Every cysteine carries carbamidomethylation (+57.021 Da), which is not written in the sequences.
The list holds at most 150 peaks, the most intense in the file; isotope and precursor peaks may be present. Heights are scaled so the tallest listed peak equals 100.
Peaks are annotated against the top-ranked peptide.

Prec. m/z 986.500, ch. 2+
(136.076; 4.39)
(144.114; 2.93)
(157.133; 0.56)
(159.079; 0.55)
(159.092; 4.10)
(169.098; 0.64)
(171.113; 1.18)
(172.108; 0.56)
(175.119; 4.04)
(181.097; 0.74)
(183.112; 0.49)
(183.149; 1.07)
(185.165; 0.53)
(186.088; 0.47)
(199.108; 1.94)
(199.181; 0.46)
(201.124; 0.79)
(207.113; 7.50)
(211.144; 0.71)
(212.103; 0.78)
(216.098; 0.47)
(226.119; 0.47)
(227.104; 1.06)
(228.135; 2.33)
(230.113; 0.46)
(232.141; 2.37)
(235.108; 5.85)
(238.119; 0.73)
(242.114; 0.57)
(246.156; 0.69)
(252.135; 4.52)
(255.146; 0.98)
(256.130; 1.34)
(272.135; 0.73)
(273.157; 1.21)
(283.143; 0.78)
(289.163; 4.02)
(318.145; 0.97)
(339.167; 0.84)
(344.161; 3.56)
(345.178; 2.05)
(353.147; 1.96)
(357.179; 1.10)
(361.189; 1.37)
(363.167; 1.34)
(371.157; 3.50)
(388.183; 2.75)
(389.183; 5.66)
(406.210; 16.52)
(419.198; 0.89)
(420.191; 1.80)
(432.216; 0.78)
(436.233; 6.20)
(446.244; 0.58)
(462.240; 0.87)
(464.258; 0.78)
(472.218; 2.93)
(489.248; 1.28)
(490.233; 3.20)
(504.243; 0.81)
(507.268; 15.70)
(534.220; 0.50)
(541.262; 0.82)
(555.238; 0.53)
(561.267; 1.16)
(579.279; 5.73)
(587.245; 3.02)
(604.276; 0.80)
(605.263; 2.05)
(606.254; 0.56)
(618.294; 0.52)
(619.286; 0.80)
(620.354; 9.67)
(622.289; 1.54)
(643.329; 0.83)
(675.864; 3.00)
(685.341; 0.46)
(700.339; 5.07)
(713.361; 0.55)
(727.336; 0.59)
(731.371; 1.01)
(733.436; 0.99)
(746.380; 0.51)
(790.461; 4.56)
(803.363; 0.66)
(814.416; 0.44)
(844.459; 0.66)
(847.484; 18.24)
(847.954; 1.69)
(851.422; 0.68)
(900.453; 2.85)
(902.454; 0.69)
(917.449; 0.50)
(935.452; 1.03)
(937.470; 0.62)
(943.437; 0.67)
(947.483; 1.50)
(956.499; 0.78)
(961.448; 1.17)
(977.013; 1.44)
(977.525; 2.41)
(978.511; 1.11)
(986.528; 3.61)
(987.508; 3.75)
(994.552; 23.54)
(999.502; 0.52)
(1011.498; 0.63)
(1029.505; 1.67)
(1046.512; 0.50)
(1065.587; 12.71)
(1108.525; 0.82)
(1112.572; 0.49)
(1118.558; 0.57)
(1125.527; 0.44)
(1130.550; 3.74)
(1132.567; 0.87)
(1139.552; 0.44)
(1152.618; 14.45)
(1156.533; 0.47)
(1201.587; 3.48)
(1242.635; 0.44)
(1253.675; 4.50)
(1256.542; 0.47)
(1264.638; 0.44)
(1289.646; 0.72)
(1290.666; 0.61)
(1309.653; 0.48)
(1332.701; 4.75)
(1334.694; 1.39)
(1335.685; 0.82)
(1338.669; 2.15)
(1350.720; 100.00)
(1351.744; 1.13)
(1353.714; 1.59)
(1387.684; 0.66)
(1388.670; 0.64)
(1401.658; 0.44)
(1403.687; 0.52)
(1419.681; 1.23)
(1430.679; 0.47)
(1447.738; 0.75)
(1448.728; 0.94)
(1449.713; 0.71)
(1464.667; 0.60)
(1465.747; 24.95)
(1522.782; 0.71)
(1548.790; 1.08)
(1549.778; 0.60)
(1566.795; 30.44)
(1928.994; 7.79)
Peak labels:
ion	m/z
y13	1350.720
y15	1566.795
b14	1465.747
y9	994.552
y8	847.484
b3	406.210
y4	507.268
y11	1152.618
y10	1065.587
y5	620.354
a2	207.113
y3	436.233
b2	235.108
b3-NH3	389.183
y13-H2O	1332.701
y7	790.461
y12	1253.675
imm. Y	136.076
y1	175.119
y2	289.163
b4-NH3	490.233
y13^2	675.864
int. K(carb)TD	388.183
y9-NH3	977.525
int. GGI	228.135
b5-NH3	605.263
int. PT	199.108
b5	622.289
int. SAFG	363.167
b4-H2O	489.248
int. K(carb)T	273.157
int. GI	171.113
int. PTSAFG	561.267
int. PTSA	357.179
y15-H2O	1548.790
y6	733.436
int. K(carb)T-H2O	255.146
int. PTSAF	504.243
b5-H2O	604.276
b14-H2O	1447.738
int. PT-H2O	181.097
y2-NH3	272.135
b7-NH3	803.363
int. IAFN	446.244
b10	1125.527
Leading candidate: AYK(carb)TDPTSAFGGIIAFNR (probable, 90%)
Matched intensity: 72%
Bonds covered: 15 of 17
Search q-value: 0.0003
Order taken from the database: A1-Y2, T4-D5

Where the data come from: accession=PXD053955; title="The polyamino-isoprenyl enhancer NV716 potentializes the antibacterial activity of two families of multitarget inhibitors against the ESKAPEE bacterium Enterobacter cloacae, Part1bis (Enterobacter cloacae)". Species of origin: Enterobacter cloacae. The proteins were cleaved with trypsin. Recorded on Q Exactive Plus. Multiply charged fragments may be listed at their singly charged m/z, since the data were charge-deconvoluted.